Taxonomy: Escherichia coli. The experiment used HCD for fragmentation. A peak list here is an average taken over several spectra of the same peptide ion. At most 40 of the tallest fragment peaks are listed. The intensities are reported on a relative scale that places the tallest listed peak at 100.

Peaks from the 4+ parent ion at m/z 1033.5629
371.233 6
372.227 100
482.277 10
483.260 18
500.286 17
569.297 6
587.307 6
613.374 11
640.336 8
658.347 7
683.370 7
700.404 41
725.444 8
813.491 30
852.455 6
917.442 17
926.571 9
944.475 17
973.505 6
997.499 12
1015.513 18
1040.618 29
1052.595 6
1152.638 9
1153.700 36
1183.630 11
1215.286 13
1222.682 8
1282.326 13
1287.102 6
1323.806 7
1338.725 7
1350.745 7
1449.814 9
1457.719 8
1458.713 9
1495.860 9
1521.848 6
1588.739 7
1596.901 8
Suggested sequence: ASVIDTATNAAPGTILEANKQGIQVATGDGILNLLSLQPAGK (prob. 90%)
Elemental formula: C179H304N50O61 | Theoretical neutral mass: 4130.2223 Da | Share of listed intensity explained: 72% | Backbone bonds with an ion: 16 of 41 | Protein match: Methionyl-tRNA formyltransferase (fmt, P23882) | Position in protein: 251-292 | Taxon: Escherichia coli
Matched peaks: {"b4": 371.23, "y4": 372.23, "y5-NH3": 483.26, "y5": 500.29, "b6-H2O": 569.30, "b6": 587.31, "y6": 613.37, "b7-H2O": 640.34, "b7": 658.35, "y7-NH3": 683.37, "y7": 700.40, "y8": 813.49, "y9": 926.57, "b10": 944.48, "b11-H2O": 997.50, "b11": 1015.51, "y10": 1040.62, "y11": 1153.70, "y13": 1323.81, "b28-NH3^2": 1338.73, "y15": 1495.86, "y16": 1596.90}